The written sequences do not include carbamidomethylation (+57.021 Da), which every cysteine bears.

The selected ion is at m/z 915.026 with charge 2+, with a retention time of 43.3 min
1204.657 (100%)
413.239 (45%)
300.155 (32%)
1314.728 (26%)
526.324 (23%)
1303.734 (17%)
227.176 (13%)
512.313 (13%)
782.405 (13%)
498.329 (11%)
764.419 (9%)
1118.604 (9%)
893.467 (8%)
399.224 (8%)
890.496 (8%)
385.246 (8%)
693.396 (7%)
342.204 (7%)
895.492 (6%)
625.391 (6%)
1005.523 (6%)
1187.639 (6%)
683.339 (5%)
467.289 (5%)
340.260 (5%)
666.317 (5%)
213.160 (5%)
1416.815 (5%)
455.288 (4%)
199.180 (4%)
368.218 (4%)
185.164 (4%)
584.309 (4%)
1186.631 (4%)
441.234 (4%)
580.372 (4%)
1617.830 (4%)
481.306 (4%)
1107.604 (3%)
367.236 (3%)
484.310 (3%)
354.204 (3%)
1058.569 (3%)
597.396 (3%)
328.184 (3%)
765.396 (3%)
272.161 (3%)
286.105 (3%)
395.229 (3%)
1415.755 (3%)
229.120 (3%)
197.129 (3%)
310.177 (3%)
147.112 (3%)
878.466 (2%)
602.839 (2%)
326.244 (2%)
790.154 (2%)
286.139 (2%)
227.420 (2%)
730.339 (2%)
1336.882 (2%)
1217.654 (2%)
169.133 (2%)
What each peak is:
mz,ion
147.11,y1
310.18,y2
693.40,y6
764.42,y7
893.47,y8
1107.60,y10
1204.66,y11
602.84,y11++
1303.73,y12
1416.82,y13
300.16,b3
413.24,b4
526.32,b5
625.39,b6
1186.63,y11-H2O
1187.64,y11-NH3
395.23,b4-H2O
272.16,a3
385.25,a4
498.33,a5
597.40,a6
169.13,int(VP-CO)
185.16,int(LV-CO)
197.13,int(VP)
199.18,int(IL-CO)
213.16,int(LV)
227.18,int(IL)
229.12,int(DI)
326.24,int(LLV)
340.26,int(ILL)
342.20,int(DIL)
441.23,int(PTIE)
455.29,int(DILL)
Peptide candidates: {"ADILLVPTIEAGNVLYK": "99%"}
Modifications: none; Cleavages seen: 10 of 16; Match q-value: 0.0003; Neutral mass: 1828.037 Da

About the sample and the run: Digested with trypsin. MS instrument: Q Exactive HF | fragmentation: HCD.